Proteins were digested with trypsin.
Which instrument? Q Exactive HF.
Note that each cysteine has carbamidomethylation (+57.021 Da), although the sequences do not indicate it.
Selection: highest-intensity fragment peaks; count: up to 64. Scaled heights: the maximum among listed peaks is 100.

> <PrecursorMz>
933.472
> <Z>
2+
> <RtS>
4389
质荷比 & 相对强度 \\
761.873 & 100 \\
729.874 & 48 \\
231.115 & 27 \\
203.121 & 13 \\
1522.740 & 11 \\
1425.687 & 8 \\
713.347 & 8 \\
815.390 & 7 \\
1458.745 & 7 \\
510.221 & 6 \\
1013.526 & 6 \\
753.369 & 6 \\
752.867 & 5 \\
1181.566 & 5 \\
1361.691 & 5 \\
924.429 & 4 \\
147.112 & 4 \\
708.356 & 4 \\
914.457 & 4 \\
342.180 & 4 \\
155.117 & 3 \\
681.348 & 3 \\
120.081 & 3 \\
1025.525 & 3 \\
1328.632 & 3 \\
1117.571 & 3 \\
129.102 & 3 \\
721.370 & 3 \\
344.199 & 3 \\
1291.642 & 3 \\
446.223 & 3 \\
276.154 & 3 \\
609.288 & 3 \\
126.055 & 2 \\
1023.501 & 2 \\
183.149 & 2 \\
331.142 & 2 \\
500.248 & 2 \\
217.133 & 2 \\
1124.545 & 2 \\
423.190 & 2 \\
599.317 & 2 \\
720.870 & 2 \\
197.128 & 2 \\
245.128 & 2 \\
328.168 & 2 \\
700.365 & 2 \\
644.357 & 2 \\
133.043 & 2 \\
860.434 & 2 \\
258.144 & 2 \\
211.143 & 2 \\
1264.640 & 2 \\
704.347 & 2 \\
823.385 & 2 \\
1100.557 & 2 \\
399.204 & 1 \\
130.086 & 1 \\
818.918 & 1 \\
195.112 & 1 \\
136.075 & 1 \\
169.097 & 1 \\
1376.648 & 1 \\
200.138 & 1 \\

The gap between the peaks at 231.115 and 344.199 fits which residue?
Peak-to-peak difference 113.084; matches leucine or isoleucine (L/I), residue mass 113.084.

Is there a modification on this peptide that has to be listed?
Yes. Modification list: oxidation on M15.

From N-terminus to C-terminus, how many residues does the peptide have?
Its length is 17 residues.

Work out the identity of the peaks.
ion	m/z
y1	147.11
y2	276.15
y3	423.19
y4	510.22
y5	609.29
y6	708.36
y7	823.39
y8	924.43
y9	1023.50
y10	1124.55
y11	1181.57
y12	1328.63
y13	1425.69
y13++	713.35
y14	1522.74
y14++	761.87
b2	231.12
b3	344.20
y1-H2O	129.10
y1-NH3	130.09
y2-H2O	258.14
y4-CH4SO	446.22
y6-CH4SO	644.36
y8-CH4SO	860.43
y11-CH4SO	1117.57
y12-CH4SO	1264.64
y13-CH4SO	1361.69
y13-CH4SO++	681.35
y13-H2O++	704.35
y14-CH4SO	1458.75
y14-CH4SO++	729.87
y14-H2O++	752.87
a2	203.12
int IP-CO	183.15
int PP	195.11
int IP	211.14
int PF-CO	217.13
int PF	245.13
int PPF	342.18
int PPFG	399.20
int PPFGT	500.25
int PPFGTV	599.32
imm F	120.08
y14-H2O++ isotope	753.37

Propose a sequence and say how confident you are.
VMIPPFGTVTDVVSM(ox)EK
Confidence: very strong, 99%
Not ruled out: n/a

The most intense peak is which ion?
m/z: 761.873 | Ion: y14++ | Description: the last 14 residues (PPFGTVTDVVSMEK), charge 2+

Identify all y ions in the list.
y1, y2, y3, y4, y5, y6, y7, y8, y9, y10, y11, y12, y13 and y14.